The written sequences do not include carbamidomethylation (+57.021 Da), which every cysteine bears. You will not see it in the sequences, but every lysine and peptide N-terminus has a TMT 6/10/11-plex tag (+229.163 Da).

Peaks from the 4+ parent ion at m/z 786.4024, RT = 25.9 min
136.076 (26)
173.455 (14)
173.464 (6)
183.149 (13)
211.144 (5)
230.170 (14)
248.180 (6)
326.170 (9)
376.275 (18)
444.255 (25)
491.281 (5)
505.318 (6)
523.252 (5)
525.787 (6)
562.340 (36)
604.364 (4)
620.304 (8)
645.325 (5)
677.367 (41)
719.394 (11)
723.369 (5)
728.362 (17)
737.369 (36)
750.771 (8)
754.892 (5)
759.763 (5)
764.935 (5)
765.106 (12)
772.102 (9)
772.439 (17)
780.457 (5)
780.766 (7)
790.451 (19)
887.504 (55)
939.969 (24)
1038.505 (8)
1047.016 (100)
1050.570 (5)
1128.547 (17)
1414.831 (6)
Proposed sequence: FNIDGNNERPSPPPNVDYPLDGEK [99%]
Modified residues: only the fixed ones
Elemental formula: C133[13C]8H214N34[15N]2O45
Calculated monoisotopic mass: 3141.5773 Da
Error: +1.0 ppm
Protein: Actin-related protein 10 (ACTR10, Q9NZ32)
Protein's organism: Homo sapiens
Order not fixed by the main ion series: F1-N2, G5-R9, P10-S11, P12-N15, V16-D17
Matched peaks:
136.076: imm Y
183.149: internal PL-CO
211.144: internal PL
230.170: tag ion
326.170: internal PLD
376.275: y1
444.255: y6 2+
491.281: b2
505.318: y2
523.252: internal PPNVD
525.787: y7 2+
562.340: y3
604.364: b3
620.304: internal PPPNVD
645.325: b9 2+
677.367: y4
719.394: b4
728.362: b11-H2O 2+
737.369: b11 2+
772.439: y5-H2O
790.451: y5
887.504: y6
939.969: b15 2+
1038.505: b17-NH3 2+
1047.016: b17 2+
1050.570: y7
1128.547: b18 2+

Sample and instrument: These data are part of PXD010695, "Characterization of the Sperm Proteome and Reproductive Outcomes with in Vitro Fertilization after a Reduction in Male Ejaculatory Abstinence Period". Sample organism: Homo sapiens. The digestion used trypsin. Fragmentation by HCD; spectra measured on Orbitrap Fusion.